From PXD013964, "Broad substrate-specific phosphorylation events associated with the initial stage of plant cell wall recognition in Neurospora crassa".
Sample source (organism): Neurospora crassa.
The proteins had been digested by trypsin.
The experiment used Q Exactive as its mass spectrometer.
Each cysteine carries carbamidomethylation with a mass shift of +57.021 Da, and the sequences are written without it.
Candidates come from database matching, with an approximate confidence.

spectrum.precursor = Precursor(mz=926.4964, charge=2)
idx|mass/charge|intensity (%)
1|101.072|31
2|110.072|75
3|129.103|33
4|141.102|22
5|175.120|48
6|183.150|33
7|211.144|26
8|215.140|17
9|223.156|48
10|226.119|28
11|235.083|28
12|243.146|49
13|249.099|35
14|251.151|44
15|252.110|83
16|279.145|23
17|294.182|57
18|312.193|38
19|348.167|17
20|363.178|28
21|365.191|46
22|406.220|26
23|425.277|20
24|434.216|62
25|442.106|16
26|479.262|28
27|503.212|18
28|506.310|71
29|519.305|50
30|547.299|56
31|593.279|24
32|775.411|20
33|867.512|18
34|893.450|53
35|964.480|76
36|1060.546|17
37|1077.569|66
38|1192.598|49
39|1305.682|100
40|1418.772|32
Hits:
1) APQHILDIAGGTGDIAFR, 0.90
Modifications: none; Chemical formula: C82H130N24O25; Explained intensity: 65%; Bond coverage: 8 of 17; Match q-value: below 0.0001; Protein: 2-methoxy-6-polyprenyl-1,4-benzoquinol methylase, mitochondrial (COQ5, Q7S5Z2); Location: 123-140; Species: Neurospora crassa; Observed mass: 1850.978 Da; Residues whose order the peaks leave open: A1-H4, G10-D14, I15-F17
Identified fragments: 175.120: y1, 506.310: y4, 893.450: y9, 964.480: y10, 1077.569: y11, 1192.598: y12, 1305.682: y13, 1418.772: y14, 434.216: b4, 547.299: b5, 775.411: b7, 1060.546: y11-NH3, 279.145: b3-H2O, 141.102: a2, 406.220: a4, 519.305: a5, 223.156: int(HI-CO), 226.119: int(PQ), 251.151: int(HI), 363.178: int(PQH), 479.262: int(HILD), 101.072: Q immonium, 110.072: H immonium